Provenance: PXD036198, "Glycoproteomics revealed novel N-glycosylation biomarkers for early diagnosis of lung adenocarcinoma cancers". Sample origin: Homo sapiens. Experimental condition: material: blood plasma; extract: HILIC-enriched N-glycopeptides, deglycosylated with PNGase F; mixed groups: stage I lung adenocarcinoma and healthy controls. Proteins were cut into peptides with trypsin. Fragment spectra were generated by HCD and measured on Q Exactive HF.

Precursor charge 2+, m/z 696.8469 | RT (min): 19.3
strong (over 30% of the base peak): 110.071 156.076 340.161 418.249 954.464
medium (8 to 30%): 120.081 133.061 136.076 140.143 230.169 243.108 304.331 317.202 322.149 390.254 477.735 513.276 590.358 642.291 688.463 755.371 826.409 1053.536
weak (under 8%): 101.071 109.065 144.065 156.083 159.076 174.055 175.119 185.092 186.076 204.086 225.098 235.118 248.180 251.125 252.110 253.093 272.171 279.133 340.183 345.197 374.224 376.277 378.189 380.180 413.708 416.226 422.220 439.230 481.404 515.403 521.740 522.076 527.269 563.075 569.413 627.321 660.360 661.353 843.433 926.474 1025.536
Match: (tmt)-DC(cam)HLAQVPSH
Certainty: 99%
Modified residues: a TMT 6/10/11-plex tag on the N-terminus and carbamidomethylation on C2
Mass error: -1.9 ppm
Backbone bonds with an ion: 8 of 9
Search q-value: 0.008
Protein match: Serotransferrin (TF, P02787)
Location: 259-268
Taxon: Homo sapiens
Measured neutral mass: 1391.679 Da
Termini: one end was not made by the enzyme
Annotated peaks: 101.07 is immonium Q, 110.07 is immonium H, 156.08 is y1, 185.09 is PS internal, 225.10 is y2-H2O, 230.17 is intact tag, 243.11 is y2, 317.20 is a1, 322.15 is y3-H2O, 340.16 is y3, 345.20 is b1, 413.71 is b5++, 439.23 is y4, 477.74 is b6++, 527.27 is b7++, 642.29 is b3, 755.37 is b4, 826.41 is b5, 926.47 is a6, 954.46 is b6, 1025.54 is a7, 1053.54 is b7